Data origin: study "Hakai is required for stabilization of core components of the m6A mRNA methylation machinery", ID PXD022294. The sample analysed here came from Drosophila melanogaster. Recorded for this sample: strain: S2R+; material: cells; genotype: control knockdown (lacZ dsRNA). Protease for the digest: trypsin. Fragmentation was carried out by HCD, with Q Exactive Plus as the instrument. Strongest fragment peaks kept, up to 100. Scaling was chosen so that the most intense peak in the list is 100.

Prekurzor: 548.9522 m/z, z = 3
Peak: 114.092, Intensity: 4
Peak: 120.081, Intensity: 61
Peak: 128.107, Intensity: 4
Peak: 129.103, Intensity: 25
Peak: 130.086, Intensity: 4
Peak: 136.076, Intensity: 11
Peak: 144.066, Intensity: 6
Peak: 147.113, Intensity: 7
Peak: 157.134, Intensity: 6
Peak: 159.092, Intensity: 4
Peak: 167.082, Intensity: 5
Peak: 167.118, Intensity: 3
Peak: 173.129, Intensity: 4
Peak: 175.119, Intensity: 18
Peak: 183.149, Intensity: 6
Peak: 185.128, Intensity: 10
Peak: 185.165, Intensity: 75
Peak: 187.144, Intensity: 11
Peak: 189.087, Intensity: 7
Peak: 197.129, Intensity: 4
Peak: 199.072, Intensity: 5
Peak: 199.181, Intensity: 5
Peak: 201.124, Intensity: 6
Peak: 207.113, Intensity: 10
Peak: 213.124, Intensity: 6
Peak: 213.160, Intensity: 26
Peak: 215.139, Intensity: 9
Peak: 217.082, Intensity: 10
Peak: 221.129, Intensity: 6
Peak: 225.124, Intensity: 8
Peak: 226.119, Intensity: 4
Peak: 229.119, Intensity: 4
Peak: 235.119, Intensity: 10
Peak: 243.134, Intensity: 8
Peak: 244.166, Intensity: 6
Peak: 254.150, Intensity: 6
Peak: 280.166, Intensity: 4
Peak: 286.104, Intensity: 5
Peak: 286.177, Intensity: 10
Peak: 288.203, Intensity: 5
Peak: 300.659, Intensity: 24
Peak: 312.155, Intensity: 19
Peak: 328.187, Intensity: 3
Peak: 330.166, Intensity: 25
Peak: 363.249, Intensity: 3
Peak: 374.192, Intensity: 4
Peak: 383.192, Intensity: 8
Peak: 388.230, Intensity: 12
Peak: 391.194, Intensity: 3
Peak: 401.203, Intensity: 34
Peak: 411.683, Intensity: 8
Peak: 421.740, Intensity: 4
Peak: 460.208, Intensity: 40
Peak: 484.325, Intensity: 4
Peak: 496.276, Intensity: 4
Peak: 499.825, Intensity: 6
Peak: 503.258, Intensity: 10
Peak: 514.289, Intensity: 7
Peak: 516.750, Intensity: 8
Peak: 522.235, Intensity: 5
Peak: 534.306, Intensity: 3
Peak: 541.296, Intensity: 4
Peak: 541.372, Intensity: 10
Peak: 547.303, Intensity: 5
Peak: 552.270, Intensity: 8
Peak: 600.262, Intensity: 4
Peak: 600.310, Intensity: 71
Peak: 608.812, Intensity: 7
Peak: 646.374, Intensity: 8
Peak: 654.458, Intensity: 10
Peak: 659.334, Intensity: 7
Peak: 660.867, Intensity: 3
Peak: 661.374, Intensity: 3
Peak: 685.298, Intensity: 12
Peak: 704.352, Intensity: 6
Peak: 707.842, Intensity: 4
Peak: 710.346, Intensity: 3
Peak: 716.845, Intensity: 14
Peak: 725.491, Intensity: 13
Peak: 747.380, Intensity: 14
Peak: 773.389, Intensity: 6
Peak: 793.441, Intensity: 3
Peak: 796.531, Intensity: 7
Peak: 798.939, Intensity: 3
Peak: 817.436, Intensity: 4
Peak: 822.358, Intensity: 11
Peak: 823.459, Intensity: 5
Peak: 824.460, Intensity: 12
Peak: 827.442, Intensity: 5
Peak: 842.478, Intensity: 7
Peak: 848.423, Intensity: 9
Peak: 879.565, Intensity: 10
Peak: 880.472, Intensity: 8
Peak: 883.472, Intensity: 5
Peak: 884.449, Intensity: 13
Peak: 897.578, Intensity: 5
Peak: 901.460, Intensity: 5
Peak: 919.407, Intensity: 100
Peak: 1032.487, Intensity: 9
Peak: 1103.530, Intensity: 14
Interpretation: VLDTLALPHYMSER, probability 99%
PTMs: none | Elemental formula: C73H117N19O22S | Bond coverage: 12 of 13 | Residues whose order the peaks leave open: S12-E13
Peak assignments: 175.119: y1, 391.194: y3, 522.235: y4, 685.298: y5, 822.358: y6, 411.683: y6++, 919.407: y7, 460.208: y7++, 1032.487: y8, 516.750: y8++, 1103.530: y9, 552.270: y9++, 608.812: y10++, 659.334: y11++, 716.845: y12++, 773.389: y13++, 213.160: b2, 328.187: b3, 707.842: y12-H2O++, 185.165: a2, 286.177: internal TLA, 312.155: internal LDT-H2O, 330.166: internal LDT, 401.203: internal DTLA, 136.076: immonium Y
Probable co-eluting peptide: KLVTVIAATFPDNVR, 3+, precursor 548.65. Ions: 388.230: y3, 503.258: y4, 541.372: b5, 600.310: y5, 654.458: b6, 725.491: b7, 747.380: y6, 796.531: b8, 848.423: y7, 897.578: b9